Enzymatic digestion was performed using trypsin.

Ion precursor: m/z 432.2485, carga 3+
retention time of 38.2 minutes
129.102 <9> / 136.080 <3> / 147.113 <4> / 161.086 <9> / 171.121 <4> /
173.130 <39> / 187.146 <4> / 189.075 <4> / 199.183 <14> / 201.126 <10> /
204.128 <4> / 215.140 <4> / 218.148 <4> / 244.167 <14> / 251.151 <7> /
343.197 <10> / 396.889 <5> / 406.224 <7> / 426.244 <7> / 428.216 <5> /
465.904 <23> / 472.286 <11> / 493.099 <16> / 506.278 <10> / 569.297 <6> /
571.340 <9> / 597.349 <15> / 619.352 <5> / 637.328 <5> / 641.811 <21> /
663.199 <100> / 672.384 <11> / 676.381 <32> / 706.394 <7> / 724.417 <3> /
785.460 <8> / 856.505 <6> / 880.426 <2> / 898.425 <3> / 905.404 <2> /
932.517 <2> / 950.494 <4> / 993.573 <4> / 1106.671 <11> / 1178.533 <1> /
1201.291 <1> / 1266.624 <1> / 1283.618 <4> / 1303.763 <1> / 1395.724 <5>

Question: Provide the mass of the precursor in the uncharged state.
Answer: Subtract 1.00728 from the m/z and multiply the result by 3: 1293.724 Da.

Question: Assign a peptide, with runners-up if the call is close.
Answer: TSLHALTVDLPK - confident

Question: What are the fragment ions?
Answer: 597.35 y11^2, 244.17 y2, 472.29 y4, 672.38 y6, 1106.67 y10, 571.34 y5, 161.09 a2, 129.10 y1-H2O, 785.46 y7, 706.39 b7-H2O, 426.24 parent-H2O^3, 856.51 y8, 993.57 y9, 147.11 y1, 724.42 b7

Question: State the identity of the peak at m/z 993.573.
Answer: m/z 993.573 represents y9, namely the last 9 residues (HALTVDLPK), charge 1+.